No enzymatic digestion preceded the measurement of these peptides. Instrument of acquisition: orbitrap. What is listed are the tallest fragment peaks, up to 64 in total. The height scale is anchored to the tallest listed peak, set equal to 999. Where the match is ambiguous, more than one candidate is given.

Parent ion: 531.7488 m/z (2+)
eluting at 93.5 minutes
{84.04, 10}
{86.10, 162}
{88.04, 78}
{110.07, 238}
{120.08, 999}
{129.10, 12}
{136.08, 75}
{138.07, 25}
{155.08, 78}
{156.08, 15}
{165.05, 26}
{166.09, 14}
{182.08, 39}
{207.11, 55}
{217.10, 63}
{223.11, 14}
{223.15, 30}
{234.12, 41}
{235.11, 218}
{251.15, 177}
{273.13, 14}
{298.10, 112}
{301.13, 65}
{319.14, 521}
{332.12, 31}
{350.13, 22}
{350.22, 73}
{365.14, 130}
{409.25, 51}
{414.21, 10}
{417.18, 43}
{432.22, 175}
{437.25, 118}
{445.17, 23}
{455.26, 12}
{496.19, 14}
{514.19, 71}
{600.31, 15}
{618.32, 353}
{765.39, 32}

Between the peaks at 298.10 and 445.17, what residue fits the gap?
Measured gap 147.07 versus residue mass 147.07: a match to phenylalanine (F).

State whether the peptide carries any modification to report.
Yes. Modification list: cyclisation to pyroglutamate on the N-terminus.

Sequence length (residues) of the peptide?
9 residues in total.

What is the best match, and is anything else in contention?
[-17.0265]-QADFSVLHY
Estimated confidence: 99%

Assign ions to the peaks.
84.04 = a1, 86.10 = immonium L/I, 88.04 = immonium D, 110.07 = immonium H, 120.08 = immonium F, 136.08 = immonium Y, 155.08 = a2, 182.08 = y1, 207.11 = internal FS-CO, 217.10 = internal FS-H2O, 223.15 = internal LH-CO, 235.11 = internal FS, 251.15 = internal LH, 298.10 = b3, 301.13 = y2-H2O, 319.14 = y2, 332.12 = internal DFS-H2O, 350.13 = internal DFS, 350.22 = internal VLH, 414.21 = y3-H2O, 417.18 = a4, 432.22 = y3, 437.25 = internal SVLH, 445.17 = b4, 514.19 = b5-H2O, 600.31 = y5-H2O, 618.32 = y5, 765.39 = y6

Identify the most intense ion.
m/z 120.08 is assigned as immonium F, that is, the immonium ion of phenylalanine.

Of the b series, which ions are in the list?
b3 and b4.